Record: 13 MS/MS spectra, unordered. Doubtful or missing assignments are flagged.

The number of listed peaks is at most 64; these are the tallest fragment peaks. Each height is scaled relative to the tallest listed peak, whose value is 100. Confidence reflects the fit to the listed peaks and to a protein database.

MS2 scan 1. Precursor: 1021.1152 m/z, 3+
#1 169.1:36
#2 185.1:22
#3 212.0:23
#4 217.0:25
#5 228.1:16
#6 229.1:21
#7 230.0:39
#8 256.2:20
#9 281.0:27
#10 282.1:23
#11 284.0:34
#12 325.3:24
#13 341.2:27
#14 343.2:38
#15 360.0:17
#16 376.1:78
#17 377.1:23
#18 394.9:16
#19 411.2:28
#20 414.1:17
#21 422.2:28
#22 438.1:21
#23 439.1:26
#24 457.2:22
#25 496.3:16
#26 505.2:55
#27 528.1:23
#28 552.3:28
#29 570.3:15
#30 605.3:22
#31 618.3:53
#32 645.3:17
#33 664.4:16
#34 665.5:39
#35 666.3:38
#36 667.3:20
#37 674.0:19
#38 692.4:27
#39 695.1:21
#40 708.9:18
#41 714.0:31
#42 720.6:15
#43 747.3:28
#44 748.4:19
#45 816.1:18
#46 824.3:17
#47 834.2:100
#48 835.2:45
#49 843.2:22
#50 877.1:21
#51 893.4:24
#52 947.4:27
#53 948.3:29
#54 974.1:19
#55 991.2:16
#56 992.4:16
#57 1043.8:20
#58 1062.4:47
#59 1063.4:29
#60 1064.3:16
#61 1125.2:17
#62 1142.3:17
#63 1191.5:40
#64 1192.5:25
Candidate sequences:
1) QTLINIPALNDS[Phospho]DS[Phospho]EVEDISEIESNR (prob. 99%)
Precursor error: +0.8 ppm | Neutral mass: 3060.324 Da
Explained peaks: 212.0 (b2-H2O), 230.0 (b2), 343.2 (b3), 376.1 (y3), 377.1 (y3 isotope), 505.2 (y4), 552.3 (b5-H2O), 570.3 (b5), 618.3 (y5), 747.3 (y6), 834.2 (y7), 835.2 (y7 isotope), 947.4 (y8), 1062.4 (y9), 1063.4 (y9 isotope), 1191.5 (y10), 1192.5 (y10 isotope)

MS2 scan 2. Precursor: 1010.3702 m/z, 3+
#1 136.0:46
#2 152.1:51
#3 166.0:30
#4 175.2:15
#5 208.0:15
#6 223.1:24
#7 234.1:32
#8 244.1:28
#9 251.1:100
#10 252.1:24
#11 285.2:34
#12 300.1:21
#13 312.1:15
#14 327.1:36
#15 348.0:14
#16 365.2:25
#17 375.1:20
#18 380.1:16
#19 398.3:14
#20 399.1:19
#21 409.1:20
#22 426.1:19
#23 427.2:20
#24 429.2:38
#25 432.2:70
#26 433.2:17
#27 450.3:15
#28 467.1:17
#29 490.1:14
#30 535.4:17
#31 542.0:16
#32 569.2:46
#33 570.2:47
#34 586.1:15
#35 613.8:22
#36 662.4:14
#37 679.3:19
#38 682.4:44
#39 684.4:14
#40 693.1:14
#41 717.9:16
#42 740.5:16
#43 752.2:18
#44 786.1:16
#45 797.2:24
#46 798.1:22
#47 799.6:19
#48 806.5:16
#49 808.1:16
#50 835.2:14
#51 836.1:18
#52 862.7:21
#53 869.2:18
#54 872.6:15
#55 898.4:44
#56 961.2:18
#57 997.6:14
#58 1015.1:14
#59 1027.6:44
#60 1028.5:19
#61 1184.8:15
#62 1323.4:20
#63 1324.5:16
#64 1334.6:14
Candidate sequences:
1) LHNENAEMDS[Phospho]DS[Phospho]SSS[Phospho]GTETDLHGSLR (prob. 10%)
2) LHNENAEMDS[Phospho]DSSS[Phospho]S[Phospho]GTETDLHGSLR (prob. 10%)
3) LHNENAEMDS[Phospho]DS[Phospho]S[Phospho]SSGTETDLHGSLR (prob. 10%)
4) LHNENAEMDS[Phospho]DS[Phospho]SS[Phospho]SGTETDLHGSLR (prob. 10%)
Neutral mass: 3028.089 Da
Explained peaks (top candidate): 175.2 (y1), 223.1 (a2), 251.1 (b2), 285.2 (y5++), 348.0 (b3-NH3), 365.2 (b3), 375.1 (y3), 432.2 (y4), 433.2 (y4 isotope), 569.2 (y5), 662.4 (b6-NH3), 679.3 (b6), 682.4 (y6), 752.2 (b12++), 797.2 (y7), 808.1 (b7 or y21+++), 898.4 (y8), 1027.6 (y9), 1028.5 (y9 isotope), 1334.6 (y12-H2O)

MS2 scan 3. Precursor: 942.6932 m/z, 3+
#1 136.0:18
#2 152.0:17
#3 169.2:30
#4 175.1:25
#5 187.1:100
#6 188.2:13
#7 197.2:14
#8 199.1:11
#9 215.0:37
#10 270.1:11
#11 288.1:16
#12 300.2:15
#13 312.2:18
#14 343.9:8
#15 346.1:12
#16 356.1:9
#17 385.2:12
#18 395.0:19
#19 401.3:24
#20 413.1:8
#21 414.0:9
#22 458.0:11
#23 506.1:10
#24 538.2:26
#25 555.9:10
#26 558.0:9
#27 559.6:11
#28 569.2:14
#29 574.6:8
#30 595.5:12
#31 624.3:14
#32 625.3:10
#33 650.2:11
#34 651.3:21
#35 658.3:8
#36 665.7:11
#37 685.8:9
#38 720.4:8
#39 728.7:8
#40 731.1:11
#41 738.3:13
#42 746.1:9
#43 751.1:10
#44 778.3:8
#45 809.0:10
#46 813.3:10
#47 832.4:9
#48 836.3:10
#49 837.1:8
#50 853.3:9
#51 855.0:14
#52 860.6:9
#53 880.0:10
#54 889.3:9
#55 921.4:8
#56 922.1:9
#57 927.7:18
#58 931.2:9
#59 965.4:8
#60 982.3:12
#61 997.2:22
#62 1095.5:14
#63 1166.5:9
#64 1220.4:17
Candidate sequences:
1) TLEPVDT[Phospho]EEDS[Phospho]DAS[Phospho]DEDSLHLLR (prob. 85%)
2) T[Phospho]LEPVDTEEDS[Phospho]DAS[Phospho]DEDSLHLLR (prob. 5%)
Precursor error: -1.0 ppm | Neutral mass: 2825.058 Da
Explained peaks (top candidate): 175.1 (y1), 187.1 (a2), 215.0 (b2), 270.1 (y2-H2O or y4++), 288.1 (y2), 343.9 (b3), 401.3 (y3), 538.2 (y4), 651.3 (y5), 720.4 (y6-H2O), 738.3 (y6 or b7-H3PO4), 836.3 (b7), 853.3 (y7), 931.2 (y15++), 965.4 (b8 or y8-NH3), 982.3 (y8), 1166.5 (y10-H3PO4)

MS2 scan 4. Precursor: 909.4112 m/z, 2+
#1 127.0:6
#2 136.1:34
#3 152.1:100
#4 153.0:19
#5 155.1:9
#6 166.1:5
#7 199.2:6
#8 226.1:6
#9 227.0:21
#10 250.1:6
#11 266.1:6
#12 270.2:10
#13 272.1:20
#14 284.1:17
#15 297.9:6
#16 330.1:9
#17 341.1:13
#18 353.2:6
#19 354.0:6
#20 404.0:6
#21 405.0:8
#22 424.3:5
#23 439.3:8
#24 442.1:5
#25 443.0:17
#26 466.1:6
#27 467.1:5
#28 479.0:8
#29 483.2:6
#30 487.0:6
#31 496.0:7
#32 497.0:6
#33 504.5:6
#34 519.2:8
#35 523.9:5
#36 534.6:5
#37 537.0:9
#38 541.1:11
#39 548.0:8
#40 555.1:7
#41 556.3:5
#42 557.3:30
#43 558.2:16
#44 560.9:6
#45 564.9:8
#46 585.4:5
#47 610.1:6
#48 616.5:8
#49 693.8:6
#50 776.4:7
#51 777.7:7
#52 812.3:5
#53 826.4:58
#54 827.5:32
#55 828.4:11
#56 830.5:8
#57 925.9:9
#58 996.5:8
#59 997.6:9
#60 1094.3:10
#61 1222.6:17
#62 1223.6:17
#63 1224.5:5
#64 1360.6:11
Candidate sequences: no peptide assigned
Neutral mass: 1816.808 Da

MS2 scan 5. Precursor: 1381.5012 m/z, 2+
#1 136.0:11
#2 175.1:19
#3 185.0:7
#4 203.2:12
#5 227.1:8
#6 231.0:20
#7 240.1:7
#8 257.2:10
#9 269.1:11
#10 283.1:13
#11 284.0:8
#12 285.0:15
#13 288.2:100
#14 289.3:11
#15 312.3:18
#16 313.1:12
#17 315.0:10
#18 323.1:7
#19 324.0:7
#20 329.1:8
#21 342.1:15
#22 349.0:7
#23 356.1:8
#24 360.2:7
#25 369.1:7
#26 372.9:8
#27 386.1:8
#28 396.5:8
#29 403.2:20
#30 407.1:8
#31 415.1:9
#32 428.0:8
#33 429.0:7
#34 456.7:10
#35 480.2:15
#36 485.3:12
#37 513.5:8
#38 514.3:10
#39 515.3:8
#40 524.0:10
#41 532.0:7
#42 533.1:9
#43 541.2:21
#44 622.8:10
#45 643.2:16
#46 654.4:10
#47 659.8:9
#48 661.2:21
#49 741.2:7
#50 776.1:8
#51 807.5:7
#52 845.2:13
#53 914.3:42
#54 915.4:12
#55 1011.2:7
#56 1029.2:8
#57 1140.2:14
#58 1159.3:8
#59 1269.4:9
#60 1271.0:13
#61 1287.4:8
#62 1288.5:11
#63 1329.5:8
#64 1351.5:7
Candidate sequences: no confident match
Neutral mass: 2760.988 Da

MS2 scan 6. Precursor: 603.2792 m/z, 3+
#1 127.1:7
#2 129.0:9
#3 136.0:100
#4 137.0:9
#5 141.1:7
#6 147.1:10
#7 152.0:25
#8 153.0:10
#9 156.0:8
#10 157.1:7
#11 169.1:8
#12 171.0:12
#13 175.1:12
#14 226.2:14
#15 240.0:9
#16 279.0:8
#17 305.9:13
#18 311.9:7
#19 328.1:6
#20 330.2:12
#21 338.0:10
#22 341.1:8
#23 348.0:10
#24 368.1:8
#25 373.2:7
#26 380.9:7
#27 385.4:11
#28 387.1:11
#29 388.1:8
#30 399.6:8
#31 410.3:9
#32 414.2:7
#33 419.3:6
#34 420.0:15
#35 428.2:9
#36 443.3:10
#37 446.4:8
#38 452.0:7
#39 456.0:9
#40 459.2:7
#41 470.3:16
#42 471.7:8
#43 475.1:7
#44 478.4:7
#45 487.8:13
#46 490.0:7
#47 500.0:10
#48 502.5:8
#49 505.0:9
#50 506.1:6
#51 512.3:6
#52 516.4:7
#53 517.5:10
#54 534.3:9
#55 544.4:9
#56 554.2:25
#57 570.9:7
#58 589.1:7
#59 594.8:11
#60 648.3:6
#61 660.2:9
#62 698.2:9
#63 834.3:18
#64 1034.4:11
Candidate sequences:
1) T[Phospho]PVASTHSISSATTPDR (prob. 70%)
2) TPVAS[Phospho]THSISSATTPDR (prob. 15%)
3) TPVAST[Phospho]HSISSATTPDR (prob. 5%)
4) TPVASTHS[Phospho]ISSATTPDR (prob. 5%)
Neutral mass: 1806.816 Da
Explained peaks (top candidate): 175.1 (y1), 279.0 (b2), 387.1 (y3), 487.8 (b9++), 589.1 (y5), 660.2 (y6), 834.3 (y8), 1034.4 (y10)

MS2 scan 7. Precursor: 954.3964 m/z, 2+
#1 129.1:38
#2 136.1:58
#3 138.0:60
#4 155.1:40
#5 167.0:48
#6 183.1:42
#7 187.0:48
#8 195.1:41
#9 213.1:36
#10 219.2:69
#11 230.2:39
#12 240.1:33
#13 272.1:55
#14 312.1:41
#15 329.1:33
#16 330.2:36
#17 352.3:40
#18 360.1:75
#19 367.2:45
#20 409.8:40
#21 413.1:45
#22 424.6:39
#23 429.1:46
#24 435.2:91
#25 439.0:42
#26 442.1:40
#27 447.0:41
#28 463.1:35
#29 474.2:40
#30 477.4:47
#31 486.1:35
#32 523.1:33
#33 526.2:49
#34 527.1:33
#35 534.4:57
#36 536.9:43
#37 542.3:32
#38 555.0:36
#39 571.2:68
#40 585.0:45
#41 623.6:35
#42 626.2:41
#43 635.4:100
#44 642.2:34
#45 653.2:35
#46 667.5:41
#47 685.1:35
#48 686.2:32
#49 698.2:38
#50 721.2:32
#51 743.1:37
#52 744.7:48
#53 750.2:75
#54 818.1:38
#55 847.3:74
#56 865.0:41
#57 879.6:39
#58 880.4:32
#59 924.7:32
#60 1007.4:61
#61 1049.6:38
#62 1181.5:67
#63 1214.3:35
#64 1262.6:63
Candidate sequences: none found
Neutral mass: 1906.778 Da

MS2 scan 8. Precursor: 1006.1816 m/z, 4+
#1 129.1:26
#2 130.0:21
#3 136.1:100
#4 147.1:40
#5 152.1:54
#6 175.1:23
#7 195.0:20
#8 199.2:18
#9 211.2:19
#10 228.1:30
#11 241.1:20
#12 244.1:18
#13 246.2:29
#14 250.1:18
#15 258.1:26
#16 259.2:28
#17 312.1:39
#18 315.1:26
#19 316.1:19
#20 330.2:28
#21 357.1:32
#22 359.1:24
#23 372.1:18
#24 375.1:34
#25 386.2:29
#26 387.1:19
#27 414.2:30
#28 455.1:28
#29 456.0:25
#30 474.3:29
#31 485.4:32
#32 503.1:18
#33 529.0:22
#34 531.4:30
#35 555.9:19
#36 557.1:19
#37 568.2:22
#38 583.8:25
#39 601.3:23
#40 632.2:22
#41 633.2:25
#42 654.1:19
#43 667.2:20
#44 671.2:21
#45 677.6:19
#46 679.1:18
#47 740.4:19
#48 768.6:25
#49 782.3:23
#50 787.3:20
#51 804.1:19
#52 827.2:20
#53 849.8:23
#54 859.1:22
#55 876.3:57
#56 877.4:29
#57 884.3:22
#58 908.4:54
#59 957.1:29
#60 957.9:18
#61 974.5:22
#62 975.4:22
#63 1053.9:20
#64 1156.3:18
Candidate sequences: not identified
Neutral mass: 4020.697 Da

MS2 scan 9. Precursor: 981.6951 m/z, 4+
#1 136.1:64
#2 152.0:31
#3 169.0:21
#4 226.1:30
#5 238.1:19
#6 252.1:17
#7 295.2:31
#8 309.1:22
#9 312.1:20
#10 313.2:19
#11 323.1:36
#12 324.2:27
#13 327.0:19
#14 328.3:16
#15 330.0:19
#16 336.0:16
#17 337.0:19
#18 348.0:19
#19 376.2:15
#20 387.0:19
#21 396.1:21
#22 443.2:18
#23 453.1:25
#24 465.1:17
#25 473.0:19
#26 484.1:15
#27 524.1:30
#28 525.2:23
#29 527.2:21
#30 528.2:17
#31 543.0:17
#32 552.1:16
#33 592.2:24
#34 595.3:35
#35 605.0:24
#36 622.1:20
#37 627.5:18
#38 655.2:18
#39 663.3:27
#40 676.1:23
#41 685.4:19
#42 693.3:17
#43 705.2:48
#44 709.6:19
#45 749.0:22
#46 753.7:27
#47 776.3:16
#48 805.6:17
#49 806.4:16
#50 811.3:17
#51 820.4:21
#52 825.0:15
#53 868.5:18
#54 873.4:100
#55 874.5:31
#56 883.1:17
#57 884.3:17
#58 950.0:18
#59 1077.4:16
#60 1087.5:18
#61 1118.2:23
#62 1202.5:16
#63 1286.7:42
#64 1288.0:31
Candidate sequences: not identified
Neutral mass: 3922.751 Da

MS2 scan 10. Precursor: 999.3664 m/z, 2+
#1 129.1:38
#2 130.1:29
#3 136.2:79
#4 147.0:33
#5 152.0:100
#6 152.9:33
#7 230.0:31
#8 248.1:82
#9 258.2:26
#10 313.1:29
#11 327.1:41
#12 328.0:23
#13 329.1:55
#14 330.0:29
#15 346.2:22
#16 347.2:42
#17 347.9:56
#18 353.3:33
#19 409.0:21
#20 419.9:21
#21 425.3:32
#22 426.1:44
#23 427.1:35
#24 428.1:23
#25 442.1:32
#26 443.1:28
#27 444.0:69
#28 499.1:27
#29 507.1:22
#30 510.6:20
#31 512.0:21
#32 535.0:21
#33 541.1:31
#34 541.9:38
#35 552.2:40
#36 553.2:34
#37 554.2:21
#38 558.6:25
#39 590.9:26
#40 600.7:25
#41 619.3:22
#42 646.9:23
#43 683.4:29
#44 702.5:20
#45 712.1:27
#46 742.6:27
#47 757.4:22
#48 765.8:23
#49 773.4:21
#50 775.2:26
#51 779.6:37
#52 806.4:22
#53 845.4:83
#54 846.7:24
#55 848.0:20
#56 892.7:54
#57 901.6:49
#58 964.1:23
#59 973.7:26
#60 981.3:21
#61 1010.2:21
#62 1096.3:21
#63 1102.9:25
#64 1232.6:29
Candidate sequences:
1) EDT[Phospho]DQEEKAS[Phospho]NEDVTK (prob. 95%)
Precursor error: -0.3 ppm | Neutral mass: 1996.718 Da
Explained peaks: 129.1 (y1-H2O), 147.0 (y1), 248.1 (y2), 347.2 (y3), 409.0 (b3-NH3), 426.1 (b3), 541.1 (b4), 600.7 (y10++), 845.4 (y8-H3PO4)

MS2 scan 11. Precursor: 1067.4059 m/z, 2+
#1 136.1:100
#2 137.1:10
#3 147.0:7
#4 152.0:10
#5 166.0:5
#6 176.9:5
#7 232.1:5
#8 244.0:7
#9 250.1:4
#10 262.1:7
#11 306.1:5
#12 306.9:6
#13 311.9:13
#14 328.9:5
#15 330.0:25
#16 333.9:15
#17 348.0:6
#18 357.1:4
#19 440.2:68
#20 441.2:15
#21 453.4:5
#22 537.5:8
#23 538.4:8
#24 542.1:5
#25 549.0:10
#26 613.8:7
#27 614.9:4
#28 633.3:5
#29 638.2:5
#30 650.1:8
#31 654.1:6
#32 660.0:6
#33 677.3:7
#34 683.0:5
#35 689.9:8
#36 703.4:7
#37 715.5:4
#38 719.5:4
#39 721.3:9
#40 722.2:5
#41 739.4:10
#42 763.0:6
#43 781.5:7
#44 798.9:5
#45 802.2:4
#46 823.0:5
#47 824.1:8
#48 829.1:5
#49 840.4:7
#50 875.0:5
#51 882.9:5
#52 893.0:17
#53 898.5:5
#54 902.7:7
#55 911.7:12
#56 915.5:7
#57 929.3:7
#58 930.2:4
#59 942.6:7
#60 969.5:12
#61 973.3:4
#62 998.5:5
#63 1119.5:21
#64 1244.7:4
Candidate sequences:
1) SRLT[Phospho]PTT[Phospho]PES[Phospho]SSTGTEDK (prob. 20%)
2) SRLT[Phospho]PTT[Phospho]PESSS[Phospho]TGTEDK (prob. 15%)
3) SRLT[Phospho]PT[Phospho]T[Phospho]PESSSTGTEDK (prob. 10%)
4) SRLT[Phospho]PTT[Phospho]PESS[Phospho]STGTEDK (prob. 10%)
Neutral mass: 2132.797 Da
Explained peaks (top candidate): 147.0 (y1), 262.1 (y2), 328.9 (a3), 357.1 (b3), 440.2 (b4-H3PO4), 441.2 (b4-H3PO4 isotope), 549.0 (y5), 638.2 (b6-H3PO4), 650.1 (y6), 824.1 (y8), 893.0 (y9-H3PO4), 973.3 (y9-H2O), 1119.5 (y11-H3PO4)

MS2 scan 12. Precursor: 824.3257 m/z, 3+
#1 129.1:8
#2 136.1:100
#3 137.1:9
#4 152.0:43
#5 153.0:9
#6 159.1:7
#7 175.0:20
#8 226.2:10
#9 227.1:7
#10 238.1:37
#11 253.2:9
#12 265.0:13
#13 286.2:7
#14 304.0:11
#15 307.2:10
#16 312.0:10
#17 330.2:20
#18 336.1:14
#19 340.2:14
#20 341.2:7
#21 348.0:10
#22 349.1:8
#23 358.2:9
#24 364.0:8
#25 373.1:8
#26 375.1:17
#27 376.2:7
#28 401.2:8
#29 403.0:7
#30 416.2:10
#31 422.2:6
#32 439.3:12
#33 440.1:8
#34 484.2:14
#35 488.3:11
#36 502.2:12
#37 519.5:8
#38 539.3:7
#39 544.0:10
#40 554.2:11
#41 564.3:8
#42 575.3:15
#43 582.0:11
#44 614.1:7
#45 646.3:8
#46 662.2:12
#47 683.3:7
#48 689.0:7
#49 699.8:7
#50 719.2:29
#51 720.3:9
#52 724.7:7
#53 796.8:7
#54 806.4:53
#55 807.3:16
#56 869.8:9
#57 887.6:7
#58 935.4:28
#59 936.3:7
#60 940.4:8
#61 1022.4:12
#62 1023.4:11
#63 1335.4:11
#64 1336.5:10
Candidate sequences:
1) S[Phospho]PAYTPQNVDS[Phospho]ESESGSSIAER (prob. 75%)
2) S[Phospho]PAYTPQNVDSES[Phospho]ESGSSIAER (prob. 15%)
3) S[Phospho]PAYT[Phospho]PQNVDSESESGSSIAER (prob. 5%)
Neutral mass: 2469.955 Da
Explained peaks (top candidate): 136.1 (imm. Y), 175.0 (y1), 238.1 (b3-H3PO4), 265.0 (b2), 286.2 (y2-H2O), 304.0 (y2), 336.1 (b3), 358.2 (y3-NH3), 375.1 (y3), 401.2 (b4-H3PO4), 488.3 (y4), 502.2 (b5-H3PO4), 575.3 (y5), 662.2 (y6), 719.2 (y7), 720.3 (y7 isotope), 806.4 (y8), 807.3 (y8 isotope), 935.4 (y9), 940.4 (b9-H3PO4), 1022.4 (y10), 1335.4 (y13-H3PO4), 1336.5 (y13-H3PO4 isotope)

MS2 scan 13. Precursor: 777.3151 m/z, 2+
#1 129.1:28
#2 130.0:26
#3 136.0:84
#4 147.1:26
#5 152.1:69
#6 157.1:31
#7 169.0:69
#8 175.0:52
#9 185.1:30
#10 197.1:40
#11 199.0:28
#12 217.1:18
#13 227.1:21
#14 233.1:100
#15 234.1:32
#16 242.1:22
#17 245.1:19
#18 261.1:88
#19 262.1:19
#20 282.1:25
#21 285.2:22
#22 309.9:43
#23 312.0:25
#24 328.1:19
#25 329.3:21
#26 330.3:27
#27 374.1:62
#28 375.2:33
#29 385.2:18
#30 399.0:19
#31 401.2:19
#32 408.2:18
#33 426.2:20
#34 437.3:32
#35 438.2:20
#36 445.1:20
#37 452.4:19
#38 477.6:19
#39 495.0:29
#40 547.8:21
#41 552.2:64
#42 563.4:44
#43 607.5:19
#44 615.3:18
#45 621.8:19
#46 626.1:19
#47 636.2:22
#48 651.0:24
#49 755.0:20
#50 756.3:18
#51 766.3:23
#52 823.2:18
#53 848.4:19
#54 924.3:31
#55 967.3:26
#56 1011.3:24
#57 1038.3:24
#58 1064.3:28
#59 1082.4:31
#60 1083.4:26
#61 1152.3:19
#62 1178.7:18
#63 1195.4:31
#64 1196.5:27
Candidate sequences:
1) M[Oxidation]LLASTSS[Phospho]DDFDR (prob. 45%)
2) M[Oxidation]LLASTS[Phospho]SDDFDR (prob. 40%)
3) M[Oxidation]LLAS[Phospho]TSSDDFDR (prob. 10%)
4) M[Oxidation]LLAST[Phospho]SSDDFDR (prob. 5%)
Neutral mass: 1552.616 Da
Explained peaks (top candidate): 157.1 (y1-H2O), 175.0 (y1), 233.1 (a2), 261.1 (b2), 374.1 (b3), 437.3 (y3), 445.1 (b4), 552.2 (y4), 615.3 (b6-H2O), 924.3 (y8-H3PO4), 1011.3 (y9-H3PO4), 1082.4 (y10-H3PO4), 1083.4 (y10-H3PO4 isotope), 1195.4 (y11-H3PO4), 1196.5 (y11-H3PO4 isotope)

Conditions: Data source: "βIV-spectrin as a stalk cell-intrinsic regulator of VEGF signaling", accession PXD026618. In terms of species, the sample is from Mus musculus. Measurements were performed with Orbitrap Fusion Lumos as the instrument. Fragment tolerance: 0.5 m/z.